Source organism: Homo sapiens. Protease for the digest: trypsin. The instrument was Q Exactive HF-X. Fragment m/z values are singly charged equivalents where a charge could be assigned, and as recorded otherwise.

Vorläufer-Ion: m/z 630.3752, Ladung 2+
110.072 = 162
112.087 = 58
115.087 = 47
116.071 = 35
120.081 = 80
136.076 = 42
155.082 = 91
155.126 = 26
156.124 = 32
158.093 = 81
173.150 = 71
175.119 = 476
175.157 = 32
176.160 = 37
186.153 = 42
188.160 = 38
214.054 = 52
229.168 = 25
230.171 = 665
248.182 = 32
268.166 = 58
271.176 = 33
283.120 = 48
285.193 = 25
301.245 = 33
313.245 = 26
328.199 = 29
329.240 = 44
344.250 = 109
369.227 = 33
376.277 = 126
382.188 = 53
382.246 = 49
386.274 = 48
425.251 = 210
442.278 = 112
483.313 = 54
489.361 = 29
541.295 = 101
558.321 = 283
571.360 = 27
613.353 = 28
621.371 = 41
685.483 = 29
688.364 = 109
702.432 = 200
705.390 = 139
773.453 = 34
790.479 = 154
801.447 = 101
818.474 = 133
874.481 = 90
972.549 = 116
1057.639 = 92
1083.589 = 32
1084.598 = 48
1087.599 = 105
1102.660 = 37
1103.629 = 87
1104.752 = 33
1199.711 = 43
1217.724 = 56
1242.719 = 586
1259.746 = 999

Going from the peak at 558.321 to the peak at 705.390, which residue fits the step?
That is a gap of 147.069, so it matches phenylalanine (F) (residue mass 147.068).

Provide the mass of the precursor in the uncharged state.
It is 1258.736 Da, since (m/z − 1.00728) × 2 gives that value.

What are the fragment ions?
1259.746 [parent], 230.171 [whole tag], 175.119 [y1], 558.321 [b3], 425.251 [y4-NH3], 702.432 [y6], 790.479 [a5], 705.390 [b4], 818.474 [b5], 972.549 [b7], 442.278 [y4], 688.364 [b4-NH3], 541.295 [b3-NH3], 801.447 [b5-NH3], 874.481 [y8], 158.093 [y1-NH3], 120.081 [immonium F], 112.087 [immonium R-NH3], 268.166 [internal IPG], 386.274 [b1], 621.371 [parent-H2O++], 271.176 [y2-NH3], 328.199 [y3-NH3]

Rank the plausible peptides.
1) (+229.16)-RGDFIPGLR (99%)

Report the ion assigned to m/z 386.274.
At m/z 386.274: b1, corresponding to the first residue (R), charge 1+.

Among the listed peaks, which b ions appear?
b1, b3, b4, b5 and b7.